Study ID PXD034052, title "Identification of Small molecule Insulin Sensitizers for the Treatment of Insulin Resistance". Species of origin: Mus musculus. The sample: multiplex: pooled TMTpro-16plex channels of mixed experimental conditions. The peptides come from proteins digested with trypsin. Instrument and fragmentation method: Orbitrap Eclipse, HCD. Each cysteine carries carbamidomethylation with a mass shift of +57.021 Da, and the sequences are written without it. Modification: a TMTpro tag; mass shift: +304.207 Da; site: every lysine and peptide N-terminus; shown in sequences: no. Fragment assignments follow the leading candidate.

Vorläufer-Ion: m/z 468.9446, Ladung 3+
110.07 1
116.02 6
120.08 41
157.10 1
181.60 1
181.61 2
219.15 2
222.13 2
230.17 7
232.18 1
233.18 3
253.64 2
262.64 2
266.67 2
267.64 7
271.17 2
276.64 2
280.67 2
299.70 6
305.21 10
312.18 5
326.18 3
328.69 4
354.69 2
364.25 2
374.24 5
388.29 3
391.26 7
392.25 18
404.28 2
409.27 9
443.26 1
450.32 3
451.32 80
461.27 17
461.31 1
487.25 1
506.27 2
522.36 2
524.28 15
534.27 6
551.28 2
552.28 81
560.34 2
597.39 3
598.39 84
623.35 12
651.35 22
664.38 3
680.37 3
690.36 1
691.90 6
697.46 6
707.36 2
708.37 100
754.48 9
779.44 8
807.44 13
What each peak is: 708.37 b4, 598.39 y2, 552.28 b2, 451.32 y1, 120.08 imm F, 651.35 b3, 392.25 b1, 524.28 a2, 807.44 b5, 623.35 a3, 305.21 cleaved tag, 754.48 y4, 779.44 a5, 299.70 y2^2, 534.27 b2-H2O, 697.46 y3, 680.37 a4, 364.25 a1, 690.36 b4-H2O, 157.10 internal-VG
Leading candidate: SCVGVFK (very strong)
Calculated monoisotopic mass: 1403.8092 Da | Precursor error: +2.0 ppm | Backbone bonds with an ion: 6 of 6 | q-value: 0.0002 | From protein: Endoplasmic reticulum chaperone BiP (Hspa5, P20029) | Protein positions: 41-47 | Organism: Mus musculus